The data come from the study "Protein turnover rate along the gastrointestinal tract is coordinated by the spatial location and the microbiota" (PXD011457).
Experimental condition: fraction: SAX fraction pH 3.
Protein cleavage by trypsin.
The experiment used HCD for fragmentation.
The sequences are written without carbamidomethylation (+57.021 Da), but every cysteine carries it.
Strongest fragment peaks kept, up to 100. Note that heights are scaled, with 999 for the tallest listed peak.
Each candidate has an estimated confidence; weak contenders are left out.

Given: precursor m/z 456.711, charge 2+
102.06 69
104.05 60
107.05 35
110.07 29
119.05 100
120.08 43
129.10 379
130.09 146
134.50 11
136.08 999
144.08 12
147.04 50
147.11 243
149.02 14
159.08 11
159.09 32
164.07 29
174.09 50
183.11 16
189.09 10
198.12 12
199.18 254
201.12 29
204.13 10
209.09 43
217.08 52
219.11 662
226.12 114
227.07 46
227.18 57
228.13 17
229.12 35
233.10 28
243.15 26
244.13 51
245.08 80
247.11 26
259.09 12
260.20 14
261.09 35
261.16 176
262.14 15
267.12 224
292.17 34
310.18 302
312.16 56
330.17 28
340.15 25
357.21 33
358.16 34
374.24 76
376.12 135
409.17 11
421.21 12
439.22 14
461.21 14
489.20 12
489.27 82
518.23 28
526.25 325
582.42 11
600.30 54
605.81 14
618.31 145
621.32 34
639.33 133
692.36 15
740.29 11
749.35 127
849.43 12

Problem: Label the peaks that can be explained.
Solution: immonium E at 102.06, immonium M at 104.05, y1-H2O at 129.10, y1-NH3 at 130.09, immonium Y at 136.08, y1 at 147.11, y2-H2O at 243.15, y2-NH3 at 244.13, y2 at 261.16, a2 at 267.12, int(EDL-H2O) at 340.15, y3-NH3 at 357.21, int(EDL) at 358.16, y3 at 374.24, int(MED) at 376.12, int(MEDL) at 489.20, y4 at 489.27, y5-H2O at 600.30, y5 at 618.31, y6 at 749.35

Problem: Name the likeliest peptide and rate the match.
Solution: YMEDLNK [almost certain, 99%]

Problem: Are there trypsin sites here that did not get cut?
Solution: None.

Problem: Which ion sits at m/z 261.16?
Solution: Assignment for m/z 261.16: y2, i.e. the last 2 residues (NK), charge 1+.

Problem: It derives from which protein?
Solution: Peptide chain release factor 1, mitochondrial (Mtrf1, Q8K126), residues 79 to 85.

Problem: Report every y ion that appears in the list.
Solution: y1, y2, y3, y4, y5 and y6.